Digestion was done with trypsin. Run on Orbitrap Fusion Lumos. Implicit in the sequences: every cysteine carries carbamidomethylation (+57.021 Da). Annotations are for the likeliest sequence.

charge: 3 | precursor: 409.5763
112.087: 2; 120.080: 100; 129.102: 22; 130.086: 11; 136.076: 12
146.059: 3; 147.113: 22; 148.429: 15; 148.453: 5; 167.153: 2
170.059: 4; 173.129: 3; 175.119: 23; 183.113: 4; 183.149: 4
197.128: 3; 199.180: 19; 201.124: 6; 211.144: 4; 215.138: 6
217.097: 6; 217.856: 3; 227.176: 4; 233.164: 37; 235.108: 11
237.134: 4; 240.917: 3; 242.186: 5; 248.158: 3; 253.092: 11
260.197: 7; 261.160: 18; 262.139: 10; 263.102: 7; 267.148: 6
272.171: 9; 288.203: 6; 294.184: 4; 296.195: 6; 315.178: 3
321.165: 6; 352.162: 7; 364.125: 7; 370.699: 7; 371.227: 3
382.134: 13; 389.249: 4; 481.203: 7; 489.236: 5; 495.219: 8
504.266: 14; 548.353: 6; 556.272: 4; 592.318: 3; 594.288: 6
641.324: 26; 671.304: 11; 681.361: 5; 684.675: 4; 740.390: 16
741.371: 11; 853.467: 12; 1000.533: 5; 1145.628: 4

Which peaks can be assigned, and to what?
y1 +K (147.113) | y2 +L (260.197) | y4 +DE (504.266) | y5 +H (641.324) | y5^2 (321.165) | y6 +V (740.390) | y6^2 (370.699) | y7 +L (853.467) | y8 +F (1000.533) | b2 +II (227.176) | y1-18 (129.102) | y1-17 (130.086) | y2-18 (242.186) | y3-18 (371.227) | a2 (199.180) | internal IF-28 (233.164) | internal VH (237.134) | internal HD (253.092) | internal IF (261.160) | internal VHD (352.162) | internal HDE-18 (364.125) | internal HDE (382.134) | internal VHDE (481.203) | internal HDEL (495.219) | imm F (120.080)

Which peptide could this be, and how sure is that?
IIFLVHDELK
Est. probability: 0.99

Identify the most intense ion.
Peak m/z 120.080 -> imm F: the immonium ion of phenylalanine.

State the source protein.
Proteasome subunit alpha type (g.15259, A0A1B6GTG8, Cuerna arida), residues 195 to 204.

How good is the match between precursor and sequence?
Computed m/z 409.5763, giving 0.0 ppm error.

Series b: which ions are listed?
b2.